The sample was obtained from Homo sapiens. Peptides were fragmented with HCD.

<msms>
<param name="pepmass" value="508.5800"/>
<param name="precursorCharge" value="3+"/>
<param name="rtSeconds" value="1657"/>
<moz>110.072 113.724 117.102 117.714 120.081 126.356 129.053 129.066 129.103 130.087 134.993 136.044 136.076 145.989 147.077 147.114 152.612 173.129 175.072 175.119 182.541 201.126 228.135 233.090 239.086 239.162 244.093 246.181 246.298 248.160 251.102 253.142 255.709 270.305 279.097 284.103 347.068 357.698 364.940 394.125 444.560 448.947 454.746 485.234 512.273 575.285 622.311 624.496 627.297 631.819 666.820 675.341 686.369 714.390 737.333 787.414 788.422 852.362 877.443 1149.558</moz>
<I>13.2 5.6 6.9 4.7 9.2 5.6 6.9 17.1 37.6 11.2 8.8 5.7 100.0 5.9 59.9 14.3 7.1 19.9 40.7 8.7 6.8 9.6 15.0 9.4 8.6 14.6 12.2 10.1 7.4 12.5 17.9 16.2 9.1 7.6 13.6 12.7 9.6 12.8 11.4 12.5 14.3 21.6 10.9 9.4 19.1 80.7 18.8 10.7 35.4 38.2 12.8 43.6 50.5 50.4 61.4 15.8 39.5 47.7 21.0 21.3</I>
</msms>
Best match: SSSLSNAHIDYTTK
How sure: fairly confident
Mods: none; Explained intensity: 51%; Bonds covered: 8 of 13; From protein: Host cell factor 1 (HCFC1, P51610); Position in protein: 1963-1976; Organism: Homo sapiens
Interpreted peaks: 110.072 is imm H, 129.103 is y1-H2O+, 130.087 is y1-NH3+, 136.076 is imm Y, 147.077 is a2+, 147.114 is y1+, 173.129 is int. SL-CO, 175.072 is b2+, 201.126 is int. SL, 244.093 is b3-H2O+, 248.160 is y2+, 251.102 is int. DY-CO, 279.097 is int. DY, 512.273 is y4+, 575.285 is y10++, 627.297 is y5+, 631.819 is y11++, 666.820 is y12-NH3++, 675.341 is y12++, 877.443 is y7+, 1149.558 is y10+